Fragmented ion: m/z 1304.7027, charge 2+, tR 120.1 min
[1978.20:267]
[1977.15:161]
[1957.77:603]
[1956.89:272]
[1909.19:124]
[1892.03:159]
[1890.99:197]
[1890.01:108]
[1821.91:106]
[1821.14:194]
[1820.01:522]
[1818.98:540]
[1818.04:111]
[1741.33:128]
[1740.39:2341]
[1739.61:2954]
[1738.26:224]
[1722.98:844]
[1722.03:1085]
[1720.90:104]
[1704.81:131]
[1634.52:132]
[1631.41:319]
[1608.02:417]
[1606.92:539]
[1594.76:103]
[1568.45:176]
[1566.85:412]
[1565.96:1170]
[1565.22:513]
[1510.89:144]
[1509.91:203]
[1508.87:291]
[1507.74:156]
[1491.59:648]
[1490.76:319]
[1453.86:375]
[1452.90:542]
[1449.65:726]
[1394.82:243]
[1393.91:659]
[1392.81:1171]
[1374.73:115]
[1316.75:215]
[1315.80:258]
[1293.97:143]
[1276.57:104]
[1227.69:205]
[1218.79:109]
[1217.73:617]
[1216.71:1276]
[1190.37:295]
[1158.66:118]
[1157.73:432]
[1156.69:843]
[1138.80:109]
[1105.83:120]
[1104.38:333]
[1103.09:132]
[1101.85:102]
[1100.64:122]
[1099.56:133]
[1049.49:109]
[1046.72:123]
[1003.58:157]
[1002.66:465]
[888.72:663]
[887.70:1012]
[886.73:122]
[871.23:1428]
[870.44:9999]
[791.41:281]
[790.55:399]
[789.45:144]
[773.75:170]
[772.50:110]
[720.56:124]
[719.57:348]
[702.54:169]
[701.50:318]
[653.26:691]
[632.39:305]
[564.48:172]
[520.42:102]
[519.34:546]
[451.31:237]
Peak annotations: 451.31 y1 +K[+304.2071]; 564.48 y2 +L; 1156.69 y7; 1392.81 y9 +VH; 1818.98 y13; 519.34 b2 +[+304.2071]-VD; 632.39 b3 +I; 719.57 b4 +S; 790.55 b5 +A; 1216.71 b9; 1315.80 b10 +V; 1452.90 b11 +H; 1509.91 b12 +G; 1490.76 y10-NH3; 887.70 y4 or b6; 1722.03 y12 or b14; 520.42 b2 13C; 720.56 b4 13C; 1157.73 y7 13C; 1217.73 b9 13C; 1316.75 b10 13C; 1393.91 y9 13C; 1453.86 b11 13C; 1510.89 b12 13C; 1820.01 y13 13C
Best candidate: [+304.2071]-VDISAPDVDVHGPDWHLK[+304.2071], 0.99
Modified residues: a TMTpro tag on the N-terminus and a TMTpro tag on K18
Molecular formula: C106[13C]14H184N26[15N]4O34
Calculated monoisotopic mass: 2607.3942 Da
Mass error: -1.3 ppm
Intensity explained: 28%
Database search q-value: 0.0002
Protein: Neuroblast differentiation-associated protein AHNAK (AHNAK, Q09666)
Residues: 1364-1381
Organism: Homo sapiens
Measured neutral mass: 2607.391 Da
Stretches of unproven order: V1-D2, P6-D9, P13-H16

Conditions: The sample analysed here came from Homo sapiens. Proteolysis was carried out with trypsin. Data were collected with CID fragmentation on Orbitrap Fusion. MS2 resolution: low (0.5 m/z tolerance).